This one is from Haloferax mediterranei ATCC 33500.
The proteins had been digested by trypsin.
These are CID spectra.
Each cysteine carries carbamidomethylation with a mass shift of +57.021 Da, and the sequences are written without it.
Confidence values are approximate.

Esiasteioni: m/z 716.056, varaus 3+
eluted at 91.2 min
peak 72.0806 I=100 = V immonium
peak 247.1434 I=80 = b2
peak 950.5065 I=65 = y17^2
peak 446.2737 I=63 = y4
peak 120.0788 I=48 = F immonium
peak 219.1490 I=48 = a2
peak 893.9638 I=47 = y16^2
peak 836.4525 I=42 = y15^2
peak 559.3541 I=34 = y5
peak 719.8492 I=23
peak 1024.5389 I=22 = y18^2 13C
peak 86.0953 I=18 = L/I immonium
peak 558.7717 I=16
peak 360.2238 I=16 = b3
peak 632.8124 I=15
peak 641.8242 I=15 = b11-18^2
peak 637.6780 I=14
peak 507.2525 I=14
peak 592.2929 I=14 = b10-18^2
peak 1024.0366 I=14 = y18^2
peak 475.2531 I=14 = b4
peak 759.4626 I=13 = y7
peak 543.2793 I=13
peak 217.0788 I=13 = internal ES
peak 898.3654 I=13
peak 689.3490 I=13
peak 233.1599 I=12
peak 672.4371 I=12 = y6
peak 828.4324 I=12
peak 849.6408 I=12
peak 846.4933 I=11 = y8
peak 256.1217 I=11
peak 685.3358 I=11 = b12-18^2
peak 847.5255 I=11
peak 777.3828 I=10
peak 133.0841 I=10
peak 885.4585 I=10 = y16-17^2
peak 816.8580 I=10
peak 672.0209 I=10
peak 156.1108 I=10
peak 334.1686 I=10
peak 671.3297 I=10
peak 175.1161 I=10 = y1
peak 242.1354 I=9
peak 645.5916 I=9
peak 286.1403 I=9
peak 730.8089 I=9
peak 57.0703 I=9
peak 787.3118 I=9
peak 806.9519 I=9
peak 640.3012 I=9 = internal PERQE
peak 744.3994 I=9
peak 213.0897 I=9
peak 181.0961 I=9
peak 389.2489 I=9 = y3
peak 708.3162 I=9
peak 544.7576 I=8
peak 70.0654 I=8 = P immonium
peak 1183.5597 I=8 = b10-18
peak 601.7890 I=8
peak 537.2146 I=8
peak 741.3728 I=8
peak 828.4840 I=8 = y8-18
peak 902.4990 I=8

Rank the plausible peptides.
VFLDPERQESVSSLLGTLR
Estimated confidence: almost certain, 99%

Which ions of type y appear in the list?
y1, y3, y4, y5, y6, y7, y8, y15, y16, y17 and y18.

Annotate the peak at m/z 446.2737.
The peak at m/z 446.2737 is the ion y4, which here means the last 4 residues (GTLR), charge 1+.

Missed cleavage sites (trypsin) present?
Missed sites: 1, after R7.

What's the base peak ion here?
Ion V immonium is the peak at m/z 72.0806: the immonium ion of valine.